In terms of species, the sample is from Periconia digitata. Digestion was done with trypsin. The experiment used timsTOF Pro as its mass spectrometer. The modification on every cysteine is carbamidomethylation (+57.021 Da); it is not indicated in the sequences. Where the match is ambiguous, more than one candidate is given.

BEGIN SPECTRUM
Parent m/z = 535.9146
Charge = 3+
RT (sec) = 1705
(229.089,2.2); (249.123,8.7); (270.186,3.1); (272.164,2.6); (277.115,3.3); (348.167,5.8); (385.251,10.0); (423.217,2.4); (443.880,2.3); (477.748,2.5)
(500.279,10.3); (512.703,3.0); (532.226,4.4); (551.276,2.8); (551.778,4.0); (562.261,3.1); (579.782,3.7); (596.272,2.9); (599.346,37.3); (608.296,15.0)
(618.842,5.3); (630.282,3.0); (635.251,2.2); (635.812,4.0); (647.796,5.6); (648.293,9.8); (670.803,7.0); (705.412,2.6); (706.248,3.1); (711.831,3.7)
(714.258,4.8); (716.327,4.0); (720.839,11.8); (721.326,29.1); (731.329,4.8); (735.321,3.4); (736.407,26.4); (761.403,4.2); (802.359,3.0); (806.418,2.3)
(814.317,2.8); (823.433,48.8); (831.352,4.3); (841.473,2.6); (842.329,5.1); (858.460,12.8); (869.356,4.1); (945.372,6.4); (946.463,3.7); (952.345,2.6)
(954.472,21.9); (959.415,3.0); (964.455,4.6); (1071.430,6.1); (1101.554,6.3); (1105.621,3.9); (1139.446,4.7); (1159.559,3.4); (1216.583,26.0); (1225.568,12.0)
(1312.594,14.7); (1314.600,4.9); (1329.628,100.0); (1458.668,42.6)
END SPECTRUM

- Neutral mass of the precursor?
  The calculation (m/z − 1.00728) × 3 returns 1604.722 Da.

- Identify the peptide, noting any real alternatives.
  * FENGGFMSHVDLPR	0.99

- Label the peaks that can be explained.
  y3 at 385.251; y4 at 500.279; y5 at 599.346; y6 at 736.407; y7 at 823.433; y8 at 954.472; y8(2+) at 477.748; y9 at 1101.554; y9(2+) at 551.276; y10(2+) at 579.782; y11(2+) at 608.296; y12 at 1329.628; y12(3+) at 443.880; y13 at 1458.668; b2 at 277.115; b13(2+) at 716.327; y7-17 at 806.418; y12-17 at 1312.594; y13-18(2+) at 720.839; y13-17(2+) at 721.326; b6-17 at 635.251; a2 at 249.123